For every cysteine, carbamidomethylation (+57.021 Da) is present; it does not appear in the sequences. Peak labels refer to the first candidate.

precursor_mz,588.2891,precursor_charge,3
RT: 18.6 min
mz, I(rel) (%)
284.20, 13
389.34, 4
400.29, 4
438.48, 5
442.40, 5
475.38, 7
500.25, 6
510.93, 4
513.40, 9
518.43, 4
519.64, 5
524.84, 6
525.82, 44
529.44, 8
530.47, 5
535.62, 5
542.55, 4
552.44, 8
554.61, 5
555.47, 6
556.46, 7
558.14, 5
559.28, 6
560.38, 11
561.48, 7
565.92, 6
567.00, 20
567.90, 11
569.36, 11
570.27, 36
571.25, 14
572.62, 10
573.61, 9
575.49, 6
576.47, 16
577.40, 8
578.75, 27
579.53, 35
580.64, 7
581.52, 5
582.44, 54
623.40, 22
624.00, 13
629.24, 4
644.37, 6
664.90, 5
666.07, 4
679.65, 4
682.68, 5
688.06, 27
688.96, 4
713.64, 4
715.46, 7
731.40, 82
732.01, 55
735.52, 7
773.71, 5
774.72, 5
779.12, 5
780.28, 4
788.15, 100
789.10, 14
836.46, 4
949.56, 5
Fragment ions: 400.29 y_4, 529.44 y_5 +E, 644.37 y_6 +D, 715.46 y_7 +A, 567.00 y_10^2 +KEC, 623.40 y_11^2 +I, 688.06 y_12^2 +E, 788.15 y_14^2 +IS, 525.82 y_14^3, 389.34 b_4, 524.84 b_9^2, 560.38 b_10^2 +A, 284.20 b_3-18, 500.25 b_5-18, 582.44 precursor-18^3
Best hit: STISEIKECADEPVGK
Confidence: 99%
Chemical formula: C73H123N19O29S
Calculated mass: 1761.8455 Da
Matched intensity: 39%
Organism: Equus caballus
Precursor neutral mass: 1761.845 Da
Order not fixed by the main ion series: S1-T2, I3-S4, K7-C9, P13-K16

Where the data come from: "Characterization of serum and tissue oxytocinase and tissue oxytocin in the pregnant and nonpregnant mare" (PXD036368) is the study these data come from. The sample originates from Equus caballus. Proteins were proteolysed with trypsin. Instrument = Orbitrap Fusion. Fragment tolerance: 0.5 m/z.